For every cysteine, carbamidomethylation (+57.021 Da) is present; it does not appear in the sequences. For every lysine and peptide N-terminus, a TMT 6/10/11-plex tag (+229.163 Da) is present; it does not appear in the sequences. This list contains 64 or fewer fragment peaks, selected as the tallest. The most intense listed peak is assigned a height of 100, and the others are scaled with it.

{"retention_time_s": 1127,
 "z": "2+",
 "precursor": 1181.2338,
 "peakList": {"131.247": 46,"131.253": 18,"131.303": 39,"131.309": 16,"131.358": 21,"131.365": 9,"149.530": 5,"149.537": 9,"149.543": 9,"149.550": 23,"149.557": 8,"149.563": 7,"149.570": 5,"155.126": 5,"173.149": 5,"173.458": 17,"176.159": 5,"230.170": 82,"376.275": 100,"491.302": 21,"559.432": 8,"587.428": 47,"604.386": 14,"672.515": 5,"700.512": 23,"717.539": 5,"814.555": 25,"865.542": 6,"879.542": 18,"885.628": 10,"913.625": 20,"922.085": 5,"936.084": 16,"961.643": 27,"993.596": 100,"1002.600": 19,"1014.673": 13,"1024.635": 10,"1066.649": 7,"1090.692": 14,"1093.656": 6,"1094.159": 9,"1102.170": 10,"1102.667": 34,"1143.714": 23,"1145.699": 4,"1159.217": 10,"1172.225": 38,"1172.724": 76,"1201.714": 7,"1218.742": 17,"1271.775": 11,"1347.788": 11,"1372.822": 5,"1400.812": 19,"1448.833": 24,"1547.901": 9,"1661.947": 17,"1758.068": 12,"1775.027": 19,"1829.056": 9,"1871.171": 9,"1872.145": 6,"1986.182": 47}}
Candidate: KLNVTEQEKIDK 99%
Elemental formula: C94[13C]16H189N21[15N]4O30
Theoretical neutral mass: 2360.4450 Da
Precursor mass error: +3.4 ppm
Intensity explained: 70%
Bonds covered: 11 of 11
Protein: Alpha-enolase (ENO1, P06733)
Position in protein: 81-92
Organism: Homo sapiens
Observed mass: 2360.453 Da
Residues the ladder does not order: none
Assignments:
* 993.596 = b11^2+
* 376.275 = y1
* 230.170 = intact tag
* 1172.724 = p-NH3^2+
* 1986.182 = b11
* 587.428 = b1
* 1172.225 = p-H2O^2+
* 961.643 = y4
* 814.555 = b3
* 1448.833 = y8
* 1143.714 = b6
* 700.512 = b2
* 491.302 = y2
* 913.625 = b4
* 1775.027 = y11
* 1400.812 = b8
* 879.542 = b9^2+
* 1661.947 = y10
* 1218.742 = y6
* 936.084 = b10^2+
* 1090.692 = y5
* 604.386 = y3
* 1014.673 = b5
* 1758.068 = b9
* 1347.788 = y7
* 1271.775 = b7
* 885.628 = a4
* 1547.901 = y9
* 1871.171 = b10
* 559.432 = a1
* 1201.714 = y6-NH3
* 1372.822 = a8
* 672.515 = a2

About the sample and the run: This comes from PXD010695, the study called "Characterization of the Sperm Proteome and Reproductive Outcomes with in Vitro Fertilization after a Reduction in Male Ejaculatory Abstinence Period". The specimen is from Homo sapiens. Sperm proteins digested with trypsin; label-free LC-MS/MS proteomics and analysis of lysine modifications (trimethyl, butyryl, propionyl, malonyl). The sample: material: sperm from semen; clinical group: normal. Cleaved with trypsin. Which instrument and fragmentation? Orbitrap Fusion and HCD.